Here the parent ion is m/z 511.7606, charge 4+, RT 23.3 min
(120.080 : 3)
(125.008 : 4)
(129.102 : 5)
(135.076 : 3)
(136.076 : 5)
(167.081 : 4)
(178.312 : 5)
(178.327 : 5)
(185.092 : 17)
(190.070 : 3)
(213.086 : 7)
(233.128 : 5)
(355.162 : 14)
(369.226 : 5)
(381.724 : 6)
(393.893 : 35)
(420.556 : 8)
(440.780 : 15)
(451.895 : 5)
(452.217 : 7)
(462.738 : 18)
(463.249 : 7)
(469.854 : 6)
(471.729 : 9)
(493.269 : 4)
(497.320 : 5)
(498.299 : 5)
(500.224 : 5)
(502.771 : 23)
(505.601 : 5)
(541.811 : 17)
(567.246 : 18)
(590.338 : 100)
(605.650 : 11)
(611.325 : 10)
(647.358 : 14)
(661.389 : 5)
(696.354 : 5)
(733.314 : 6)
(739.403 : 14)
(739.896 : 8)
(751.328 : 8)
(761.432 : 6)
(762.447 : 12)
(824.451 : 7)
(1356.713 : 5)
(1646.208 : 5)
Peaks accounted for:
y7++: 440.780
y8++: 498.299
y9++: 541.811
y10++: 590.338
y10+++: 393.893
y11++: 647.358
y13++: 739.403
y13+++: 493.269
y17+++: 611.325
b2+: 213.086
b5+: 452.217
b6+: 567.246
b8+: 751.328
b8-H2O+: 733.314
a2+: 185.092
int. PAAD: 355.162
Best hit: DPPAADPSNPSDQPVRKPR (confidence 90%)
Calculated monoisotopic mass: 2043.0134 Da
Precursor mass error: -0.0 ppm
Intensity explained: 59%
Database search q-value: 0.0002
Residues the ladder does not order: D1-P2, P3-A5, P7-S8, Q13-R19

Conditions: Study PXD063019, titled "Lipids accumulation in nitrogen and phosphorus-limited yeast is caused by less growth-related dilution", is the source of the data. Species listed for the study: Yarrowia lipolytica and Rhodotorula toruloides. Experimental condition: strain: IFO0880; material: cells; method: label-free data-dependent acquisition, Orbitrap Fusion Lumos. Peptides were produced with trypsin as the protease. Fragmentation by HCD.